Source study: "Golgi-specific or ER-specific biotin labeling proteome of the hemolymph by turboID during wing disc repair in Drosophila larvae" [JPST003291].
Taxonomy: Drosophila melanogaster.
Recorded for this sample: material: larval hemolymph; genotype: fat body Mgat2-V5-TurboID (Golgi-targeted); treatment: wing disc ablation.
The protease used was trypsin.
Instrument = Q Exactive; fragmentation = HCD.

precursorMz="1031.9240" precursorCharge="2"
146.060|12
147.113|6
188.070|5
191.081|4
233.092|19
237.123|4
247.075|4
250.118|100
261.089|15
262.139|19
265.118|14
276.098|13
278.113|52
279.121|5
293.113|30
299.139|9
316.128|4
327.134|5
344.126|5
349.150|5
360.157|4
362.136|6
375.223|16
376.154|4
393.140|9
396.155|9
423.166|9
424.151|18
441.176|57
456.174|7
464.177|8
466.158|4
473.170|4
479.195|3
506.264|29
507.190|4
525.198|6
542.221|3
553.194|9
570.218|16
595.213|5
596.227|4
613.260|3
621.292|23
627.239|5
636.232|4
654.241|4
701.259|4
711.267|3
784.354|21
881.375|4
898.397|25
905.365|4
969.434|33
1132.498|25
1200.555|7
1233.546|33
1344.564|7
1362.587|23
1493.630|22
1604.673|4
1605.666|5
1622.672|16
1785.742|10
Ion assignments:
| m/z | ion |
|---|---|
| 147.113 | y1+ |
| 262.139 | y2+ |
| 375.223 | y3+ |
| 506.264 | y4+ |
| 621.292 | y5+ |
| 784.354 | y6+ |
| 898.397 | y7+ |
| 969.434 | y8+ |
| 1132.498 | y9+ |
| 1233.546 | y10+ |
| 1362.587 | y11+ |
| 1493.630 | y12+ |
| 1622.672 | y13+ |
| 1785.742 | y14+ |
| 278.113 | b2+ |
| 441.176 | b3+ |
| 570.218 | b4+ |
| 701.259 | b5+ |
| 881.375 | y7-NH3+ |
| 1604.673 | y13-H2O+ |
| 261.089 | b2-NH3+ |
| 423.166 | b3-H2O+ |
| 424.151 | b3-NH3+ |
| 553.194 | b4-NH3+ |
| 250.118 | a2+ |
| 542.221 | a4+ |
| 237.123 | TY-CO internal |
| 247.075 | DM internal |
| 265.118 | TY internal |
| 293.113 | YE internal |
| 299.139 | YY-CO internal |
| 327.134 | YY internal |
| 344.126 | MET-H2O internal |
| 349.150 | YAN internal |
| 360.157 | DML internal |
| 362.136 | MET internal |
| 393.140 | NYD internal |
| 456.174 | YYE internal |
| 464.177 | ANYD internal |
| 525.198 | METY internal |
| 1605.666 | y13-H2O+ 13C |
Top candidate: NYYEMETYANYDMLDK
Confidence in the match: 99%
Molecular formula: C91H127N19O32S2 | Monoisotopic mass: 2061.8336 Da | Mass error: -0.1 ppm | Share of listed intensity explained: 84% | Cleavages seen: 14 of 15